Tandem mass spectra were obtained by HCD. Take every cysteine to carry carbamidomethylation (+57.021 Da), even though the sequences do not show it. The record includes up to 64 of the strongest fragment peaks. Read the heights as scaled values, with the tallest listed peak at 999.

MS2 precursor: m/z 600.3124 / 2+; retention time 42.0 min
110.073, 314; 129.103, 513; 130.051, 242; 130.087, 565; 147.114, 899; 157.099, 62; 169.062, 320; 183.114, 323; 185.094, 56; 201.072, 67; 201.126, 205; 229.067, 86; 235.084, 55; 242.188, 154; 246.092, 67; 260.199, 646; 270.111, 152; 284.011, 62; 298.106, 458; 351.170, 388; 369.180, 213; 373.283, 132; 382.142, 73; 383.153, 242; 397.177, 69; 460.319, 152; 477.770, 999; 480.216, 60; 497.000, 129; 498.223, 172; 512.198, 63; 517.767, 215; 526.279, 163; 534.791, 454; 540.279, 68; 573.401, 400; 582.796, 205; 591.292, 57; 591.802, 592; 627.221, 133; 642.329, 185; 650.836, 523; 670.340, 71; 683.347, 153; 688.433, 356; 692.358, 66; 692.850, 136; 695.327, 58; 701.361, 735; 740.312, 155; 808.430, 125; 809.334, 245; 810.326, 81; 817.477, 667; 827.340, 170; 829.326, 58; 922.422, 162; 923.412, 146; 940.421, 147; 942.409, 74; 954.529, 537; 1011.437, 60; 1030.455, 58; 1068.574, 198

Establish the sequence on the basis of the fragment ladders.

With m/z 600.3124 and charge 2+, the precursor has a neutral mass of 1198.610 Da.

Beginning at water plus a proton (19.018), read the y ions from the C-terminus:
y1 147.114: +128.096 = K
y2 260.199: +113.085 = L/I
y3 373.283: +113.084 = L/I
y4 460.319: +87.036 = S
y5 573.401: +113.082 = L/I
y6 688.433: +115.032 = D
y7 817.477: +129.044 = E
y8 954.529: +137.052 = H
y9 1068.574: +114.045 = N
From the last y ion up to MH+: 131.04 = M

Reading the b ions from the N-terminus, with a proton (1.007) as the start:
b2 246.092: +245.085 = a mass that would fit M + N
b3 383.153: +137.061 = H
b4 512.198: +129.045 = E
b5 627.221: +115.023 = D
b6 740.312: +113.091 = L/I
b7 827.340: +87.028 = S
b8 940.421: +113.081 = L/I
Last b -> MH+ - H2O (whole peptide): 241.19 = a mass that would fit K + L/I

The match is MNHEDLSLLK (calculated mass 1198.602 Da). Telling L from I takes more than these masses.

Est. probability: 99%
Assignments: immonium H 110.073; y1-H2O+ 129.103; y1-NH3+ 130.087; y1+ 147.114; LS-H2O internal 183.114; LS internal 201.126; b2-NH3+ 229.067; y2-H2O+ 242.188; b2+ 246.092; y2+ 260.199; y3+ 373.283; b3+ 383.153; y4+ 460.319; y8++ 477.770; b4+ 512.198; y9-NH3++ 526.279; y9++ 534.791; y5+ 573.401; precursor-NH3++ 591.802; b5+ 627.221; y6+ 688.433; b6+ 740.312; b7-H2O+ 809.334; b7-NH3+ 810.326; y7+ 817.477; b7+ 827.340; b8-H2O+ 922.422; b8-NH3+ 923.412; b8+ 940.421; y8+ 954.529; y9+ 1068.574